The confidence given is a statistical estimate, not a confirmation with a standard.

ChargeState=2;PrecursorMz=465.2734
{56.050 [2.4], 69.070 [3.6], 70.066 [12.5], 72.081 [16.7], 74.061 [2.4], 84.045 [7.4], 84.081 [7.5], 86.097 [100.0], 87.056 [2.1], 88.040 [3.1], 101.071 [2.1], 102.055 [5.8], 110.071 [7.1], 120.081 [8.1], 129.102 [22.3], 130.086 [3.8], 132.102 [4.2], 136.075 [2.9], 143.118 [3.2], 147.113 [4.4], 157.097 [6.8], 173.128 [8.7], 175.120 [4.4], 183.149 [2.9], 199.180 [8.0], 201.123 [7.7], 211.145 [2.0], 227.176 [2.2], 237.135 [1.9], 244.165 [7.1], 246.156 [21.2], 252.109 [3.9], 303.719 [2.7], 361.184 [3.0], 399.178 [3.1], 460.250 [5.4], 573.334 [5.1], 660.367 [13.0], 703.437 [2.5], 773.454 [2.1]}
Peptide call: GVISLVDAR
Certainty: confident, 99%
Also possible: -
Mods: none | Theoretical neutral mass: 928.5342 Da | Precursor mass error: -2.1 ppm | Share of listed intensity explained: 65% | Cleavages seen: 7 of 8 | Protein match: Probable GTP-binding protein EngB (engB, A0ABN9YQ05) | Location: 108-116 | Observed mass: 928.532 Da
Interpreted peaks:
- immonium L/I, 86.10
- a2, 129.10
- y2, 246.16
- immonium V, 72.08
- y6, 660.37
- internal-IS-CO, 173.13
- internal-IS, 201.12
- b2, 157.10
- y4, 460.25
- y5, 573.33
- y1, 175.12
- immonium D, 88.04
- y3, 361.18
- y7, 773.45

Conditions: The sample was obtained from Fructobacillus tropaeoli. Cleaved with trypsin. Spectra from Q Exactive HF, fragmentation method HCD.